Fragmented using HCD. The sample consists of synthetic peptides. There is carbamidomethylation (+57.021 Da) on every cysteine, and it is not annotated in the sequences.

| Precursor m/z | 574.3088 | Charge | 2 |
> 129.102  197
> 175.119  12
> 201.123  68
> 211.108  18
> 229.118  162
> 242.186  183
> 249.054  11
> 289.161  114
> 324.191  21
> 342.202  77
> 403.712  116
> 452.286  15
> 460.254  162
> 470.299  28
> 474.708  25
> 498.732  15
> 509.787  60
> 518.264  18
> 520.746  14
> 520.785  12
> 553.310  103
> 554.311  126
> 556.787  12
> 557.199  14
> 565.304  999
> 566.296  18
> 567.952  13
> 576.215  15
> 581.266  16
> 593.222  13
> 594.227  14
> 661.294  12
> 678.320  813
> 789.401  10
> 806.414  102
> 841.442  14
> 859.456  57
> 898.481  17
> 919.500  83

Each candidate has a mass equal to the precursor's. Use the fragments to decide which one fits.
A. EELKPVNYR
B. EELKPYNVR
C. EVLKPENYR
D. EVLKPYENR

D, which is EVLKPYENR.

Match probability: 0.99
Peak assignments: [(175.119, "y1"), (201.123, "a2"), (211.108, "b2-H2O"), (229.118, "b2"), (242.186, "internal LK"), (289.161, "y2"), (324.191, "b3-H2O"), (342.202, "b3"), (403.712, "y6²⁺"), (452.286, "b4-H2O"), (460.254, "y7²⁺"), (470.299, "b4"), (509.787, "y8²⁺"), (518.264, "internal KPYE"), (565.304, "prec-H2O²⁺"), (581.266, "y4"), (661.294, "y5-NH3"), (678.320, "y5"), (806.414, "y6"), (841.442, "b7-H2O"), (859.456, "b7"), (919.500, "y7")]